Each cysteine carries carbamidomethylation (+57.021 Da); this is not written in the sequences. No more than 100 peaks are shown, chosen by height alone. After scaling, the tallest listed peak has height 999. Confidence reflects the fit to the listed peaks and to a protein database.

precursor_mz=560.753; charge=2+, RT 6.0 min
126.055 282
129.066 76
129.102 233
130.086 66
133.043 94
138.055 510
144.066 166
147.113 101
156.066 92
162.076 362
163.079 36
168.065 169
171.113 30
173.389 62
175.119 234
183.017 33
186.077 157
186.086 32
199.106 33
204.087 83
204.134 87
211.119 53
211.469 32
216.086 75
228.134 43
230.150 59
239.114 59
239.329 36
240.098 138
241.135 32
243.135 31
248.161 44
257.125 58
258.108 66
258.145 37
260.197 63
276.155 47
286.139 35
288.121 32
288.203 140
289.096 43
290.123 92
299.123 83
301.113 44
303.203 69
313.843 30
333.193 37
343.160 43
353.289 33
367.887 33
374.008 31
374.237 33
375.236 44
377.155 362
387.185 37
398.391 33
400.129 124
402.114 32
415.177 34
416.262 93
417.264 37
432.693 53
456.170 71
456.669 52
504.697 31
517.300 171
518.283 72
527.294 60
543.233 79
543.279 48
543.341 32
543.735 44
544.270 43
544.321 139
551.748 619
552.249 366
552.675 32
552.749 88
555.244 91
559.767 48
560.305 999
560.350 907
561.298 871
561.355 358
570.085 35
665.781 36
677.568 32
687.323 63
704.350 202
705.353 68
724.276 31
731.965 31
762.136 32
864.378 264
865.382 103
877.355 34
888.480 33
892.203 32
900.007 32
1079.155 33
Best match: QQCCQQLR
Probability: 99%
Next best: none in contention
PTMs: only the fixed ones
Formula: C42H73N17O15S2
Monoisotopic mass: 1119.4913 Da
Neutral mass: 1119.491 Da
Order taken from the database: none
Assigned peaks: 133.043: Imm-C(cam); 175.119: y1; 239.114: b2-H2O; 240.098: b2-NH3; 257.125: b2; 288.203: y2; 400.129: b3-NH3; 416.262: y3; 417.264: y3 isotope; 432.693: y6^2; 527.294: y4-NH3; 544.321: y4; 551.748: precursor-H2O^2; 552.249: precursor-H2O^2 isotope; 552.749: precursor-H2O^2 2nd isotope; 687.323: y5-NH3; 704.350: y5; 705.353: y5 isotope; 864.378: y6; 865.382: y6 isotope

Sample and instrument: Experimental condition: organism: human gut microbiota; material: fecal microbes (stool). Proteins were proteolysed with trypsin. Run on Orbitrap Fusion, fragmented with HCD.